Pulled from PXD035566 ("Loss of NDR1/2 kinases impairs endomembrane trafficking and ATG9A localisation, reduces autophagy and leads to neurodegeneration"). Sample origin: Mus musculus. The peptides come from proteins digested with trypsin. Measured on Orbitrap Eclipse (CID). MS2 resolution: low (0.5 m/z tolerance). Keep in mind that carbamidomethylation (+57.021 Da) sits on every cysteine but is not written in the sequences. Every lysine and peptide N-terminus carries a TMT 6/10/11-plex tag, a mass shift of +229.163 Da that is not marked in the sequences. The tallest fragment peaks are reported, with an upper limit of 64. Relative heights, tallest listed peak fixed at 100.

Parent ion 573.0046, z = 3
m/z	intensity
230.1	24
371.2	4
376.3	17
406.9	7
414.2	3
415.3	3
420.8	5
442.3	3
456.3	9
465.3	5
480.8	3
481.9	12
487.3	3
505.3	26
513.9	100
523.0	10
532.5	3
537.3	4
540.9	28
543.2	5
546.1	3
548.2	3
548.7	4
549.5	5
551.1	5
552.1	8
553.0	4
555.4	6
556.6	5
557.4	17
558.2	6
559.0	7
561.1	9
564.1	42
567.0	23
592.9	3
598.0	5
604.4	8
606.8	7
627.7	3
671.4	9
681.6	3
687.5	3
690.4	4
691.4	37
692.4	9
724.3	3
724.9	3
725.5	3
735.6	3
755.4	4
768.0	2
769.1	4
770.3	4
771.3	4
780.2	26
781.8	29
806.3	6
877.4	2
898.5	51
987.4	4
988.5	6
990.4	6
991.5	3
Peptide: IRQNVADSVEK
Conf.: 0.99
PTMs: only the fixed ones | Monoisotopic mass: 1715.9936 Da | Error: -0.9 ppm | Protein's organism: Mus musculus
Peaks accounted for: 376.3 y(1); 420.8 b(5)^2+; 456.3 b(6)^2+; 487.3 y(2)-H2O; 505.3 y(2); 513.9 b(7)^2+; 557.4 b(8)^2+; 567.0 parent-H2O^3+; 604.4 y(3); 606.8 b(9)^2+; 671.4 b(10)^2+; 691.4 y(4); 692.4 y(4) M+1; 806.3 y(5); 877.4 y(6)